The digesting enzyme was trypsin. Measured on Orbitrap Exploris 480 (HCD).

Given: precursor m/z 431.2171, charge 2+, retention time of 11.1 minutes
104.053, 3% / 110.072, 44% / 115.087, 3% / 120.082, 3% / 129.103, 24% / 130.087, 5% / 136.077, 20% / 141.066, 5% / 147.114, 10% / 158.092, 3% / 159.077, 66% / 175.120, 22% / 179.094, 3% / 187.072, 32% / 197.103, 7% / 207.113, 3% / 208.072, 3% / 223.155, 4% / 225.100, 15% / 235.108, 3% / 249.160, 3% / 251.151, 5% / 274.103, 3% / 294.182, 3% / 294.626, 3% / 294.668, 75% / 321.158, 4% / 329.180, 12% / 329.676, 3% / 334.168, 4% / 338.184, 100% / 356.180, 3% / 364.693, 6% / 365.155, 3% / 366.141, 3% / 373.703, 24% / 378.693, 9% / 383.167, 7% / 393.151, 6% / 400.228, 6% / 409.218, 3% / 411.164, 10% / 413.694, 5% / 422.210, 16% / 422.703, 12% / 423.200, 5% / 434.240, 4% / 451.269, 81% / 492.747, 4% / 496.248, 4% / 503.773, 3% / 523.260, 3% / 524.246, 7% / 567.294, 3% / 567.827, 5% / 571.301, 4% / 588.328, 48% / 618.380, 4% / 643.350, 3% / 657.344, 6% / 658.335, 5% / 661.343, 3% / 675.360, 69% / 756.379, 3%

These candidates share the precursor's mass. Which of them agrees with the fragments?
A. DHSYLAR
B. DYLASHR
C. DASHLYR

(C)

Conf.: 0.99
Explained peaks: 110.072 immonium H | 136.077 immonium Y | 158.092 y1-NH3 | 159.077 a2 | 175.120 y1 | 187.072 b2 | 197.103 int SH-CO | 223.155 int HL-CO | 225.100 int SH | 251.151 int HL | 274.103 b3 | 294.668 y4²⁺ | 321.158 y2-NH3 | 329.180 y5-H2O²⁺ | 338.184 y2 | 373.703 y6²⁺ | 383.167 a4 | 393.151 b4-H2O | 409.218 int ASHL | 411.164 b4 | 422.210 parent-H2O²⁺ | 422.703 parent-NH3²⁺ | 434.240 y3-NH3 | 451.269 y3 | 524.246 b5 | 571.301 y4-NH3 | 588.328 y4 | 657.344 y5-H2O | 658.335 y5-NH3 | 675.360 y5